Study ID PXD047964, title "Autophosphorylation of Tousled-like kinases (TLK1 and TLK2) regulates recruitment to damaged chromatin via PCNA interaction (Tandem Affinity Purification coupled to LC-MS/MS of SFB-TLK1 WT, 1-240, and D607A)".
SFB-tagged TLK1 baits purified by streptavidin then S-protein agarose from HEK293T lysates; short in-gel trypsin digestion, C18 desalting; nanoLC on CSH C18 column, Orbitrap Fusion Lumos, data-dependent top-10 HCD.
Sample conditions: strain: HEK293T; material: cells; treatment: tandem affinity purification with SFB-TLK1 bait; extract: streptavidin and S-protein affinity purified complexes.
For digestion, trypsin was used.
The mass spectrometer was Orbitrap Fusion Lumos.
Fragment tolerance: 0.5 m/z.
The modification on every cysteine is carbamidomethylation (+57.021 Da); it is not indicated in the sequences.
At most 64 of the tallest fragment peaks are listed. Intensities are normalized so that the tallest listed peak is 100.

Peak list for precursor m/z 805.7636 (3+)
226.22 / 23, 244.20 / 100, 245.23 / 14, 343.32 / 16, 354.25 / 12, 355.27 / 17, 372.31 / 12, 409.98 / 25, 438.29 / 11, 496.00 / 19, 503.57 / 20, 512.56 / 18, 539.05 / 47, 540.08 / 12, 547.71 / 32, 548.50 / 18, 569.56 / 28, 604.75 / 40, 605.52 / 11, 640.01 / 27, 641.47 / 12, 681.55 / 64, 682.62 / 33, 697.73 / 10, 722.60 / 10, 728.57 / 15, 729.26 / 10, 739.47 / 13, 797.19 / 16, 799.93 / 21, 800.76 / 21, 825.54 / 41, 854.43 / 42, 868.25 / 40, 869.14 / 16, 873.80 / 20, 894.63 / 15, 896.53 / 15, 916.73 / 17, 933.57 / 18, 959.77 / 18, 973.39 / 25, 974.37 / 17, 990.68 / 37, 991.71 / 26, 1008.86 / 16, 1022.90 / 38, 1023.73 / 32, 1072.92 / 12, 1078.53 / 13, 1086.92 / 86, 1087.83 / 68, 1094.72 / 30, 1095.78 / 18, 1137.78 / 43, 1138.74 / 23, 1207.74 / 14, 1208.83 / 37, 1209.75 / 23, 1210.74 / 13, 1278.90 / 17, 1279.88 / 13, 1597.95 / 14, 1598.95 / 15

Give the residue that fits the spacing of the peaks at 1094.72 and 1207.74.
With a residue mass of 113.08, leucine or isoleucine (L/I) matches the gap of 113.02.

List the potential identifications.
SVRPNSPSPTALAFGDHPIVQPK (confidence 0.99)

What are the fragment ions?
244.20 y2 +PK, 372.31 y3 +Q, 681.55 y6 +PIV, 409.98 y7(2+) +H, 933.57 y8 +D, 990.68 y9 +G, 496.00 y9(2+), 1137.78 y10 +F, 569.56 y10(2+), 1208.83 y11 +A, 343.32 b3 +SVR, 641.47 b6 +PNS, 825.54 b8 +PS, 512.56 b10(2+) +PT, 1094.72 b11 +A, 547.71 b11(2+), 1207.74 b12 +L, 1278.90 b13 +A, 640.01 b13(2+), 1597.95 b16 +FGD, 868.25 b17(2+) +H, 916.73 b18(2+) +P, 973.39 b19(2+) +I, 1022.90 b20(2+) +V, 1086.92 b21(2+) +Q, 226.22 y2-H2O, 354.25 y3-H2O, 355.27 y3-NH3, 539.05 b11-H2O(2+), 894.63 a9, 604.75 b12(2+) or y11(2+), 682.62 y6 M+1, 991.71 y9 M+1, 1095.78 b11 M+1, 1138.74 y10 M+1, 1209.75 y11 M+1, 1279.88 b13 M+1, 1598.95 b16 M+1